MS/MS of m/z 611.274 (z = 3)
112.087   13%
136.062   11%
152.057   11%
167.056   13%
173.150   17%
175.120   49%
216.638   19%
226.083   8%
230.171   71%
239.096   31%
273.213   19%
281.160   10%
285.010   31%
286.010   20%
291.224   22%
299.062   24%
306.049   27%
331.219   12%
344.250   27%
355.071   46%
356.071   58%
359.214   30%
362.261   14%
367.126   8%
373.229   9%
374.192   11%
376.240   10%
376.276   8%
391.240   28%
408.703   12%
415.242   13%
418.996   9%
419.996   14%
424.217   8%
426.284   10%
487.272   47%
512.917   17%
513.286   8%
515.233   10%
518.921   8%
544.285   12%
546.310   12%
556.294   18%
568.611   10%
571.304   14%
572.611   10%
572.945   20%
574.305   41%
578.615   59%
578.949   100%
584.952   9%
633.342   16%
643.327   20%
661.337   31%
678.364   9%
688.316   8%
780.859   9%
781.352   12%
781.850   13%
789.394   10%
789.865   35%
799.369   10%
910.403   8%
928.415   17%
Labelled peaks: 175.120 [y1], 331.219 [y2], 216.638 [y3++], 281.160 [y4++], 374.192 [y6++], 359.214 [b1], 487.272 [b2], 574.305 [b3], 661.337 [b4], 789.394 [b5], 415.242 [y3-NH3], 544.285 [y4-NH3], 408.703 [y7-H3PO4++], 688.316 [y12-H3PO4++], 556.294 [b3-H2O], 643.327 [b4-H2O], 546.310 [a3], 633.342 [a4], 578.615 [prec-H3PO4+++], 112.087 [imm. R-NH3], 230.171 [whole tag], 578.949 [prec-H3PO4+++ isotope]
Suggested sequence: (+229.16)-EQSSQES(+79.97)GEETRR (0.99)
Chemical formula: C65[13C]4H116N22[15N]O33P | Theoretical neutral mass: 1830.7948 Da | Protein: Secretogranin-1 (Chgb, P16014) | Position in protein: 231-243 | Precursor neutral mass: 1830.800 Da | Residues the ladder does not order: E6-S7, G8-E9

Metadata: Sampled organism(s): Mus musculus. Sample conditions: strain: C57BL/6J; material: pancreatic islets.